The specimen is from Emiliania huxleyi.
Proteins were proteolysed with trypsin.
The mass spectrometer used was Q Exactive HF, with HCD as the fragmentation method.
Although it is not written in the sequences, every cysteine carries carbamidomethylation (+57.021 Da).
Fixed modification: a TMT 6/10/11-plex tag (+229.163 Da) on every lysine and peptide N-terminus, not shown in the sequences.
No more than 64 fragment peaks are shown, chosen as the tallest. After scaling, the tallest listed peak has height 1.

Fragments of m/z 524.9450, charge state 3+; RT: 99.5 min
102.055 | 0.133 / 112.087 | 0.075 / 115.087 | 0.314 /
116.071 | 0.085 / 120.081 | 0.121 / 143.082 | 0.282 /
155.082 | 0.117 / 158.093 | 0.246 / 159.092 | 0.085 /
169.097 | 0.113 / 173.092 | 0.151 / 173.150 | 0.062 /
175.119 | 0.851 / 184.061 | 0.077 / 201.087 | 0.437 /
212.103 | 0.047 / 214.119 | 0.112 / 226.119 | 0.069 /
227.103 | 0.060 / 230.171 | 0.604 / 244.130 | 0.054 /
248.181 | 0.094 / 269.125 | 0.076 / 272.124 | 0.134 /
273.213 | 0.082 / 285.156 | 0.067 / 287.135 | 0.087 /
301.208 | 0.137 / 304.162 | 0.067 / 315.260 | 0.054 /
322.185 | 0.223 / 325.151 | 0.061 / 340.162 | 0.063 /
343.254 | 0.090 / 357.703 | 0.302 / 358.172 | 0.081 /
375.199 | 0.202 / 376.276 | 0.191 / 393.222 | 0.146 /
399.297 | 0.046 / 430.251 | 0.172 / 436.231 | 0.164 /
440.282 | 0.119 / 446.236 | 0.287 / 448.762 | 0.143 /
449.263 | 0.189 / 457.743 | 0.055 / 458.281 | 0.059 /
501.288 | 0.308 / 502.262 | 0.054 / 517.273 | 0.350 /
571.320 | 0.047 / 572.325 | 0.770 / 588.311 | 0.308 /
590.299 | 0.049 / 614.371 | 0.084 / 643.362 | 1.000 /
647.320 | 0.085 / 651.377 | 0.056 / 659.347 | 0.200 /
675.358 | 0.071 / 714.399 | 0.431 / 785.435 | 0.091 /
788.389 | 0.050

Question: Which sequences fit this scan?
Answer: AEAAAAAEAAAAAER, probability 99%

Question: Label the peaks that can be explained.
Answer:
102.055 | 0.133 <immonium E> / 112.087 | 0.075 <immonium R-NH3> / 115.087 | 0.314 <internal AA-CO> /
116.071 | 0.085 <unassigned> / 120.081 | 0.121 <unassigned> / 143.082 | 0.282 <internal AA> /
155.082 | 0.117 <unassigned> / 158.093 | 0.246 <y1-NH3> / 159.092 | 0.085 <unassigned> /
169.097 | 0.113 <unassigned> / 173.092 | 0.151 <internal EA-CO> / 173.150 | 0.062 <unassigned> /
175.119 | 0.851 <y1> / 184.061 | 0.077 <unassigned> / 201.087 | 0.437 <internal EA> /
212.103 | 0.047 <unassigned> / 214.119 | 0.112 <internal AAA> / 226.119 | 0.069 <unassigned> /
227.103 | 0.060 <unassigned> / 230.171 | 0.604 <cleaved tag> / 244.130 | 0.054 <unassigned> /
248.181 | 0.094 <unassigned> / 269.125 | 0.076 <unassigned> / 272.124 | 0.134 <internal EAA> /
273.213 | 0.082 <a1> / 285.156 | 0.067 <internal AAAA> / 287.135 | 0.087 <y2-NH3> /
301.208 | 0.137 <b1> / 304.162 | 0.067 <y2> / 315.260 | 0.054 <unassigned> /
322.185 | 0.223 <unassigned> / 325.151 | 0.061 <unassigned> / 340.162 | 0.063 <unassigned> /
343.254 | 0.090 <unassigned> / 357.703 | 0.302 <unassigned> / 358.172 | 0.081 <y3-NH3> /
375.199 | 0.202 <y3> / 376.276 | 0.191 <unassigned> / 393.222 | 0.146 <unassigned> /
399.297 | 0.046 <unassigned> / 430.251 | 0.172 <b2> / 436.231 | 0.164 <unassigned> /
440.282 | 0.119 <unassigned> / 446.236 | 0.287 <y4> / 448.762 | 0.143 <unassigned> /
449.263 | 0.189 <unassigned> / 457.743 | 0.055 <unassigned> / 458.281 | 0.059 <unassigned> /
501.288 | 0.308 <b3> / 502.262 | 0.054 <unassigned> / 517.273 | 0.350 <y5> /
571.320 | 0.047 <unassigned> / 572.325 | 0.770 <b4> / 588.311 | 0.308 <y6> /
590.299 | 0.049 <unassigned> / 614.371 | 0.084 <unassigned> / 643.362 | 1.000 <b5> /
647.320 | 0.085 <unassigned> / 651.377 | 0.056 <unassigned> / 659.347 | 0.200 <y7> /
675.358 | 0.071 <unassigned> / 714.399 | 0.431 <b6> / 785.435 | 0.091 <b7> /
788.389 | 0.050 <y8>

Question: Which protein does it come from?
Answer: Bromo domain-containing protein (EHUX00137_LOCUS32325, A0A7S3T4Z0), residues 164 to 178 (other genes whose proteins hold it: 3).